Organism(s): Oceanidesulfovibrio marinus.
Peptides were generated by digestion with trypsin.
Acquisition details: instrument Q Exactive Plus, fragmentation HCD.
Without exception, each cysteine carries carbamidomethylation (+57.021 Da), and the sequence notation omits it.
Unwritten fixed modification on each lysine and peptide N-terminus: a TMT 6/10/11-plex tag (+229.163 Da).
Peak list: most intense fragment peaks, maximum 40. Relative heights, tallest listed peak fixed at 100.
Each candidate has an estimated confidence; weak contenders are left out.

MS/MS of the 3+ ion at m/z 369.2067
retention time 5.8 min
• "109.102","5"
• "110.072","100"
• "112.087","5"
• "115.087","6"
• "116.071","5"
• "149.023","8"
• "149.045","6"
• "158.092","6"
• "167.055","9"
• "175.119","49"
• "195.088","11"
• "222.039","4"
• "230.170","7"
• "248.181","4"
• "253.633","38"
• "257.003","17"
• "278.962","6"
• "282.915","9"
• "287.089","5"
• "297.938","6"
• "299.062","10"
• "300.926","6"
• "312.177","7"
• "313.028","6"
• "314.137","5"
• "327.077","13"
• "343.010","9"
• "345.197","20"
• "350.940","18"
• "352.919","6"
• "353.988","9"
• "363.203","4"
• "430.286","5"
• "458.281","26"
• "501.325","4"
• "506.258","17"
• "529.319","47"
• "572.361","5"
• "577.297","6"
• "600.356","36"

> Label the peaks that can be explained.
175.119 (y1), 312.177 (y2), 506.258 (y4), 253.633 (y4++), 577.297 (y5), 345.197 (b1), 458.281 (b2), 529.319 (b3), 600.356 (b4), 158.092 (y1-NH3), 430.286 (a2), 501.325 (a3), 572.361 (a4), 363.203 (p-H2O+++), 195.088 (int. HG), 110.072 (immonium H), 112.087 (immonium R-NH3), 230.170 (whole tag)

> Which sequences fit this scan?
DLAAHGHR, probability 0.99

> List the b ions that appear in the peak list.
b1, b2, b3 and b4.

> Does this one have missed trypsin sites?
Zero missed sites.

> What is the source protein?
Radical SAM protein (E8L03_05555, A0ABX6NEE4), residues 105 to 112 (other genes whose proteins hold it: 1).